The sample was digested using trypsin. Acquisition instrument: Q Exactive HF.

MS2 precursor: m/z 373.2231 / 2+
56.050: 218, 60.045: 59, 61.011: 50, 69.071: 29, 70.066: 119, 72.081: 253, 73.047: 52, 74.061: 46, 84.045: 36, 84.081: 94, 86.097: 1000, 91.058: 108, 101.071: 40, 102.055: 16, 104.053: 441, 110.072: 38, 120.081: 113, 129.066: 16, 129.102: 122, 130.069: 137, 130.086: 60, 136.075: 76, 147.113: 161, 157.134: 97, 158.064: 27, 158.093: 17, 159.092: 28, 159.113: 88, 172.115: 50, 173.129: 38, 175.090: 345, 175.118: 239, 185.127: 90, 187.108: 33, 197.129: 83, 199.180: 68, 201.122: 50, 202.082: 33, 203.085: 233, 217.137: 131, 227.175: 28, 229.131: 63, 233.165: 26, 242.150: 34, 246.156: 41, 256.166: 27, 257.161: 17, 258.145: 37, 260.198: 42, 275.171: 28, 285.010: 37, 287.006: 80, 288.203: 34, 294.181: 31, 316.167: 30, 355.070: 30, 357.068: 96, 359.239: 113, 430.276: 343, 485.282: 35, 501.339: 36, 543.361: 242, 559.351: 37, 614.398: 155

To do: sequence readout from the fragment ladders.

Charge 2+ and m/z 373.2231 put the neutral mass of the precursor at 744.432 Da.

y ladder (C-terminus first), start = water + proton (19.018):
y1 175.118: +156.100 = R
y2 246.156: +71.038 = A
y3 359.239: +113.083 = L/I
y4 430.276: +71.037 = A
y5 543.361: +113.085 = L/I
y6 614.398: +71.037 = A
Last y -> MH+ (whole peptide): 131.04 = M

b series (read from the N-terminus; start 1.007, a proton):
b2 203.085: +202.078 = a gap that fits A + M, or D + S, or T + T (order open)
b3 316.167: +113.082 = L/I

The matching peptide is MAIAIAR; 744.432 Da is its calculated mass. Note that the steps do not separate L from I.

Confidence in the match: 98%
Annotated peaks:
immonium L/I	86.097
immonium M	104.053
a2	175.090
y4	430.276
y5	543.361
y1	175.118
b2	203.085
y6	614.398
y3	359.239
int. AI-CO	157.134
int. AI	185.127
y2-NH3	229.131
y2	246.156
b3	316.167
int. AIA	256.166
y1-NH3	158.093